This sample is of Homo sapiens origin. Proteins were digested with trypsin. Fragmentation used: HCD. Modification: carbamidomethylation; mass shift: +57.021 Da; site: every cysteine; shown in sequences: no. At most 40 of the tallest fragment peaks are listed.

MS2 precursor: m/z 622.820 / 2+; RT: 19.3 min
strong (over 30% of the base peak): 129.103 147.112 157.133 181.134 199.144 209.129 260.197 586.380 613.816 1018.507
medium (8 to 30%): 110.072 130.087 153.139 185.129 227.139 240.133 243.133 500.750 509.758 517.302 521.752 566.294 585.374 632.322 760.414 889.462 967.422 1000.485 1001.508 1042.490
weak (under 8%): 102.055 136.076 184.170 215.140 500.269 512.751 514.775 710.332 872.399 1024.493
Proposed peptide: [Acetyl]-AIEEKDQEIK [probable]
Modified residues: acetylation on the N-terminus
Calculated monoisotopic mass: 1243.6296 Da
Intensity explained: 69%
From protein: Mitogen-activated protein kinase kinase kinase 5 (MAP3K5, Q99683)
Location: 1273-1282
Residues the ladder does not order: Q7-E8
Ion assignments: y1 at 147.112, y2 at 260.197, y4 at 517.302, y5 at 632.322, y6 at 760.414, y7 at 889.462, y8 at 1018.507, y8^2+ at 509.758, y9^2+ at 566.294, b2 at 227.139, y1-H2O at 129.103, y1-NH3 at 130.087, y4-NH3 at 500.269, y8-H2O at 1000.485, y8-H2O^2+ at 500.750, b2-H2O at 209.129, b6-H2O at 710.332, b8-H2O at 967.422, a2 at 199.144, parent-H2O^2+ at 613.816, internal IE-CO at 215.140, internal IE at 243.133, immonium E at 102.055